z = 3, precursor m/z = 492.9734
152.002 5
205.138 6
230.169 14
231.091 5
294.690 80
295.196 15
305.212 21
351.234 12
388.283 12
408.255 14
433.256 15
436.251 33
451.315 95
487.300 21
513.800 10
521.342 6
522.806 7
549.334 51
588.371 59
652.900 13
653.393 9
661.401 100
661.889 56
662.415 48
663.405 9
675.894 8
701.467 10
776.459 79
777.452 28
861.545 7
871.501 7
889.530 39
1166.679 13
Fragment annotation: 451.315 [y1] | 588.371 [y2] | 294.690 [y2++] | 701.467 [y3] | 351.234 [y3++] | 408.255 [y4++] | 521.342 [y6++] | 436.251 [b1] | 549.334 [b2] | 662.415 [b3] | 776.459 [b4] | 889.530 [b5] | 513.800 [b6++] | 861.545 [a5] | 487.300 [prec-NH3+++] | 305.212 [cleaved tag]
Top hit: [TMTpro]-MLLNLHK[TMTpro]
Confidence: 0.99
Close rivals: none found
Calculated monoisotopic mass: 1475.9143 Da
Intensity explained: 65%
Backbone bonds with an ion: 6 of 6
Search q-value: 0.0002
Order not fixed by the main ion series: none

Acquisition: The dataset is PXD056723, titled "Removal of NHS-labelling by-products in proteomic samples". The study covers Homo sapiens and Bos taurus. Sample conditions: strain: Expi293; material: cell line tryptic peptides; treatment: Tris quench. Digestion was done with trypsin. Recorded with HCD fragmentation (instrument: Orbitrap Ascend).